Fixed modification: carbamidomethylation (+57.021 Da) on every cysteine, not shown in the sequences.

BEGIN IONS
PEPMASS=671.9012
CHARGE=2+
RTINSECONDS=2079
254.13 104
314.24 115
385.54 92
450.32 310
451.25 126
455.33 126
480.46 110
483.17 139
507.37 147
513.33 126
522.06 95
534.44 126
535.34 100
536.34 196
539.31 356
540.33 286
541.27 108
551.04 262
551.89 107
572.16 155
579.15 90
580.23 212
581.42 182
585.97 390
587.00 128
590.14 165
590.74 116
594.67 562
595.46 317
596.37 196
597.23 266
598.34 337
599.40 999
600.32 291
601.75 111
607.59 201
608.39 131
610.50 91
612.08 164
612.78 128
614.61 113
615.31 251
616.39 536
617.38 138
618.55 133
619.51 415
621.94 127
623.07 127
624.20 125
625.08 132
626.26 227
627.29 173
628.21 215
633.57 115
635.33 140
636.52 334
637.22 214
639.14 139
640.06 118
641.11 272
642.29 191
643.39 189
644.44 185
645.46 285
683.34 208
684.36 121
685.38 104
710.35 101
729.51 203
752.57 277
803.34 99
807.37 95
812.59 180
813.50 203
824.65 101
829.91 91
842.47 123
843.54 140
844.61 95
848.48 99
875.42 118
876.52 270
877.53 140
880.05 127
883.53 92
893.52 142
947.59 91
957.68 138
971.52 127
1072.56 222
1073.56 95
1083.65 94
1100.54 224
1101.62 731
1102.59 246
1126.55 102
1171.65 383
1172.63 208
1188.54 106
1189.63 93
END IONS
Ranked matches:
  QLSGNNIR(+10)PVVK(+8) (99%)
Elemental formula: C45[13C]12H101N13[15N]6O17; Explained intensity: 26%; Backbone bonds with an ion: 8 of 11; Protein match: Myoferlin (MYOF, Q9NZM1); Measured neutral mass: 1341.788 Da
Interpreted peaks: 254.13 is y2, 450.32 is y4, 451.25 is y4 isotope, 483.17 is b5-NH3, 597.23 is b6-NH3, 598.34 is y5-H2O, 616.39 is y5, 617.38 is y5 isotope, 710.35 is b7-NH3, 729.51 is y6, 843.54 is y7, 844.61 is y7 isotope, 875.42 is b8-H2O, 893.52 is b8, 957.68 is y8, 1072.56 is b10-NH3, 1073.56 is b10-NH3 isotope, 1101.62 is y10, 1102.59 is y10 isotope, 1171.65 is b11-NH3, 1172.63 is b11-NH3 isotope, 1188.54 is b11, 1189.63 is b11 isotope

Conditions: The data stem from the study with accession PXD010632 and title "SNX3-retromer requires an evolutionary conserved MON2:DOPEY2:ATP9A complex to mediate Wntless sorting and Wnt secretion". The sample material stems from Homo sapiens. Sample conditions: strain: RPE-1; material: cell lysate; extract: GFP nanotrap immunoprecipitation; silac channels: GFP (light), GFP-SNX3 (medium), GFP-SNX12 (heavy). Protease used: trypsin. Run on LTQ Orbitrap Velos, fragmented with CID. MS2 resolution: low (0.5 m/z tolerance).